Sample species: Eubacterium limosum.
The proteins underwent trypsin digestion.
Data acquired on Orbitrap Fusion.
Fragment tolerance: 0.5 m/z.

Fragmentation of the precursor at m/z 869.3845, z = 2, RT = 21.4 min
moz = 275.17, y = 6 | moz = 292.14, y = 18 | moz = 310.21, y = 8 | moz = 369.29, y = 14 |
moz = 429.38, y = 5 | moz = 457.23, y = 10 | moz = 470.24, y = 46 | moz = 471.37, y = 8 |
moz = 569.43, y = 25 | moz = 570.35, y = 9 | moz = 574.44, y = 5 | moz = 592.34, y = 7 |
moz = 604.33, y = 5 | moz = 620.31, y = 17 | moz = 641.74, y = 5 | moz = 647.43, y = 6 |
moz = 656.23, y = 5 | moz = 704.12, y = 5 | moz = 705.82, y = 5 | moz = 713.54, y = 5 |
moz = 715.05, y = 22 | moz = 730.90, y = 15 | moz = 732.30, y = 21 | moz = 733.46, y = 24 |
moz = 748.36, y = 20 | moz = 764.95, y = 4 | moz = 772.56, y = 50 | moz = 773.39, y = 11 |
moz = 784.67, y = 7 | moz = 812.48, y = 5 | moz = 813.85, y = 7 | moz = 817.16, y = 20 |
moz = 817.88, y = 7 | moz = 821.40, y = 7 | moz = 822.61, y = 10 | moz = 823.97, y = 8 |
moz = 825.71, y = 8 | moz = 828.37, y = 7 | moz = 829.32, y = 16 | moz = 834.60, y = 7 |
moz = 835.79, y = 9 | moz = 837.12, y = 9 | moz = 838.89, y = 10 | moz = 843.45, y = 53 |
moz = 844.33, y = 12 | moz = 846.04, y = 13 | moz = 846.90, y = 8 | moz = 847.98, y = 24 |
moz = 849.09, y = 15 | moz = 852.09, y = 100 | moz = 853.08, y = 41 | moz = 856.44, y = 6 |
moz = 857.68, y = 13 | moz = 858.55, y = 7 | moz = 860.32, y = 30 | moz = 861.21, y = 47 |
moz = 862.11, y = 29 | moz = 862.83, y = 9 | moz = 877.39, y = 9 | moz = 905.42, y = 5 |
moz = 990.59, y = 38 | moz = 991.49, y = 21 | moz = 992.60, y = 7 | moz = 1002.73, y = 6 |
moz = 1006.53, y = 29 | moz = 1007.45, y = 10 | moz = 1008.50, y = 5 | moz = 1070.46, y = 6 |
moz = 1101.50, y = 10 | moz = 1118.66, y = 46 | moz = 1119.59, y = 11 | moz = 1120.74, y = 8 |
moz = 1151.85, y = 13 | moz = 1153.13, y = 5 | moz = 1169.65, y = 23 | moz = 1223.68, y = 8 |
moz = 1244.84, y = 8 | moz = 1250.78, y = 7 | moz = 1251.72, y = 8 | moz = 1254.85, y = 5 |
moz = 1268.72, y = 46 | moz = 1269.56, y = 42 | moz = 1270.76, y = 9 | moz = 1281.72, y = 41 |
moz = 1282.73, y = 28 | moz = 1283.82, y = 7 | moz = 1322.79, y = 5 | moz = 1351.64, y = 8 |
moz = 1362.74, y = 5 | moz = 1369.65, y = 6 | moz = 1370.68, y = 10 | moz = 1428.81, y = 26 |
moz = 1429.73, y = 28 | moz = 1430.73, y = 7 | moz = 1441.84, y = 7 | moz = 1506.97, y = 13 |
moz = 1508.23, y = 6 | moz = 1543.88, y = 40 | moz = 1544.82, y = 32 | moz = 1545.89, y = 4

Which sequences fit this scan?
GHDFYQEEYVTHGR (0.99)

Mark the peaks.
b3-H2O: 292.14
b3: 310.21
y3: 369.29
a4: 429.38
b4: 457.23
y4: 470.24
y4 isotope: 471.37
y5: 569.43
y5 isotope: 570.35
a5: 592.34
b5: 620.31
y11 2+: 715.05
b6: 748.36
y12 2+: 772.56
prec-H2O 2+: 860.32
b7: 877.39
y8: 990.59
y8 isotope: 991.49
b8: 1006.53
b8 isotope: 1007.45
y9: 1118.66
y9 isotope: 1119.59
b9: 1169.65
b10-H2O: 1250.78
b10-NH3: 1251.72
b10: 1268.72
b10 isotope: 1269.56
y10: 1281.72
y10 isotope: 1282.73
b11-H2O: 1351.64
b11: 1369.65
y11: 1428.81
y11 isotope: 1429.73
y12: 1543.88
y12 isotope: 1544.82

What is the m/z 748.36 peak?
The ion b6 gives the peak at m/z 748.36; it corresponds to the first 6 residues (GHDFYQ), charge 1+.

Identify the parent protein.
HAD hydrolase-like protein (PTZ04_14340, A0ABT5UR48), residues 68 to 81 (shared; other genes: 1).